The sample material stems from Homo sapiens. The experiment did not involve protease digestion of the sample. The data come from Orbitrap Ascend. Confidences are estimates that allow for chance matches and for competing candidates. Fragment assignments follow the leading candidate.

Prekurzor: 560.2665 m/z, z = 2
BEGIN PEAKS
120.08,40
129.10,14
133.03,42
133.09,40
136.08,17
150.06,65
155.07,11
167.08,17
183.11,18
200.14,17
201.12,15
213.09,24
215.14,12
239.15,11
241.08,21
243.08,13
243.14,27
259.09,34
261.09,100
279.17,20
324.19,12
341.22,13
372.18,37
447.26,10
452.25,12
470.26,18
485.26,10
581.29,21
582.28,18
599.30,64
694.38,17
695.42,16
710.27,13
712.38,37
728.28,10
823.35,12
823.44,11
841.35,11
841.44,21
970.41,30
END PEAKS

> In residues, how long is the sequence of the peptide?
Length: 9 residues.

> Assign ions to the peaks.
150.06 y_1, 200.14 a_2, 215.14 internal IE-CO, 241.08 internal EE-H2O, 243.14 internal IE, 259.09 internal EE, 261.09 y_2-H2O, 324.19 b_3-NH3, 341.22 b_3, 372.18 internal IEE, 452.25 b_4-H2O, 470.26 b_4, 485.26 internal IEEI, 581.29 b_5-H2O, 582.28 b_5-NH3, 599.30 b_5, 694.38 b_6-H2O, 712.38 b_6, 841.44 b_7

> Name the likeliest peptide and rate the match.
QVIEEIEEM (confidence 0.99)

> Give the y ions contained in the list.
y1.

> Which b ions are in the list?
b3, b4, b5, b6 and b7.

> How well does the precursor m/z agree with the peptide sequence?
The error is +1.7 ppm, given a calculated m/z of 560.2655.

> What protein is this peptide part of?
Fasciculation and elongation protein zeta-1 (FEZ1, Q99689), residues 166 to 174 (shared; other genes: 1).